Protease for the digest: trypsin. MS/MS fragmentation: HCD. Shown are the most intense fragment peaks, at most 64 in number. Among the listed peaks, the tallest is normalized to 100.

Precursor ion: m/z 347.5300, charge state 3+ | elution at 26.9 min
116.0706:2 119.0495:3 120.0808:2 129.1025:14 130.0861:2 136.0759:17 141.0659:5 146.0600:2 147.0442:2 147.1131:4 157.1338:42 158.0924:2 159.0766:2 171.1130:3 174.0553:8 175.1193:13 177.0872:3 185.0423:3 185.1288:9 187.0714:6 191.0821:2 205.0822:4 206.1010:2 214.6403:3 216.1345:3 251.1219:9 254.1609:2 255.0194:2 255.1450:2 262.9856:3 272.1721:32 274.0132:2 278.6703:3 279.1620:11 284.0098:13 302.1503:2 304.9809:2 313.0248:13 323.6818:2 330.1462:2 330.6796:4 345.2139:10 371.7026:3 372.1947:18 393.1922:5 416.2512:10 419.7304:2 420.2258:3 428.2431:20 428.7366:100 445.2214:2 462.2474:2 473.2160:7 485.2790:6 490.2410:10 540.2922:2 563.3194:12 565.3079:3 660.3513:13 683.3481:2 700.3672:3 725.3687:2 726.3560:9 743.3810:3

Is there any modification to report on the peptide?
Yes. Present: deamidation on Q6.

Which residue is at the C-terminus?
Arginine (R).

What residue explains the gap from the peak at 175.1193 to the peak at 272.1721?
The distance between the peaks is 97.0528, which fits the residue mass of proline (P), 97.0528.

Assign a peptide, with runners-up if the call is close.
AILGEQ[+0.9840]RPR (probable)

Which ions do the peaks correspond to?
175.1193 y1; 272.1721 y2; 214.6403 y3++; 279.1620 y4++; 743.3810 y6; 372.1947 y6++; 428.7366 y7++; 485.2790 y8++; 185.1288 b2; 158.0924 y1-NH3; 254.1609 y2-H2O; 255.1450 y2-NH3; 540.2922 y4-NH3; 725.3687 y6-H2O; 726.3560 y6-NH3; 419.7304 y7-H2O++; 420.2258 y7-NH3++; 157.1338 a2; 159.0766 internal-GE-CO; 171.1130 internal-LG; 187.0714 internal-GE